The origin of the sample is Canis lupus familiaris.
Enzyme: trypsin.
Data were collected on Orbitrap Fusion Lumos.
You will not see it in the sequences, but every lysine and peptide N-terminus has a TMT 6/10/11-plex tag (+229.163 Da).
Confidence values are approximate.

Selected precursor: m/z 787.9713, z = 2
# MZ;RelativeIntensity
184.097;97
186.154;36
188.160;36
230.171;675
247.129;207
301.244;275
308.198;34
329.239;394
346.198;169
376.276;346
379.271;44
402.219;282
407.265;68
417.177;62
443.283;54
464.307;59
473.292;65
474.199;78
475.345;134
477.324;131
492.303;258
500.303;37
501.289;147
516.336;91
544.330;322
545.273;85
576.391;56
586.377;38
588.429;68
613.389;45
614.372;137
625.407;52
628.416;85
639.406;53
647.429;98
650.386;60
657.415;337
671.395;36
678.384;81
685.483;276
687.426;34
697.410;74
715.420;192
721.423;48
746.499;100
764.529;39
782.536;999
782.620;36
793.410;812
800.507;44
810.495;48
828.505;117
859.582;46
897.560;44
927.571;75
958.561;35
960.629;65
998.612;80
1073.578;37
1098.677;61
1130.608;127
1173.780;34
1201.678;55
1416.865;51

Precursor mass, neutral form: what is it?
Computed: 1573.928 Da. Method: (m/z − 1.00728) × 2.

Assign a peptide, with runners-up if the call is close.
VYWDPPLVK - 0.99

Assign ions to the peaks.
y5 = 782.536, b4 = 793.410, cleaved tag = 230.171, b1 = 329.239, y1 = 376.276, y4 = 685.483, a1 = 301.244, b2 = 492.303, y2 = 475.345, b3 = 678.384, y3 = 588.429, internal PPLV = 407.265, a3 = 650.386, a2 = 464.307, y6 = 897.560, internal PPL = 308.198

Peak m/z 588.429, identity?
m/z 588.429 = y3; the last 3 residues (LVK), charge 1+.